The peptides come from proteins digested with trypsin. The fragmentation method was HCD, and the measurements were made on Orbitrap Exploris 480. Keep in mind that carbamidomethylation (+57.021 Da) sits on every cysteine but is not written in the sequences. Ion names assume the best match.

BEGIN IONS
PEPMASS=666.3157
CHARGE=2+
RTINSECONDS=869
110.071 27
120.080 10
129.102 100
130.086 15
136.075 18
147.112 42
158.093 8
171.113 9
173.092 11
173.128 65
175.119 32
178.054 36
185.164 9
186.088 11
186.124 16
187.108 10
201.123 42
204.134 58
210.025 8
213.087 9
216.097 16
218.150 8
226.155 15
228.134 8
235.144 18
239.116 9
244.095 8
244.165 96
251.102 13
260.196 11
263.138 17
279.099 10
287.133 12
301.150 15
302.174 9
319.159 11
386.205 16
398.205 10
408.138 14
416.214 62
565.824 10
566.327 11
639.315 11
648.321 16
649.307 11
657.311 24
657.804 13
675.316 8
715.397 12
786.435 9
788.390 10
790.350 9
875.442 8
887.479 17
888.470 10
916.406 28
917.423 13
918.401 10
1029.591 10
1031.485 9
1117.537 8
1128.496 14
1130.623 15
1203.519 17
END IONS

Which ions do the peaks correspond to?
- y1, 147.112
- y2, 204.134
- y3, 319.159
- y4, 416.214
- y6, 675.316
- y7, 790.350
- y8, 918.401
- y9, 1031.485
- y11, 1203.519
- b2, 186.124
- b3, 301.150
- b6, 657.311
- b8, 916.406
- b10, 1128.496
- y1-H2O, 129.102
- y1-NH3, 130.086
- y2-NH3, 187.108
- y4-H2O, 398.205
- b6-H2O, 639.315
- prec-NH3^2, 657.804

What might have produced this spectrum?
#1 KGDLQDMQPDGK - 0.99

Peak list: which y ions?
y1, y2, y3, y4, y6, y7, y8, y9 and y11.

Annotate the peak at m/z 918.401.
The peak at m/z 918.401 comes from y8, that is, the last 8 residues (QDMQPDGK), charge 1+.

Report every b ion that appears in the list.
b2, b3, b6, b8 and b10.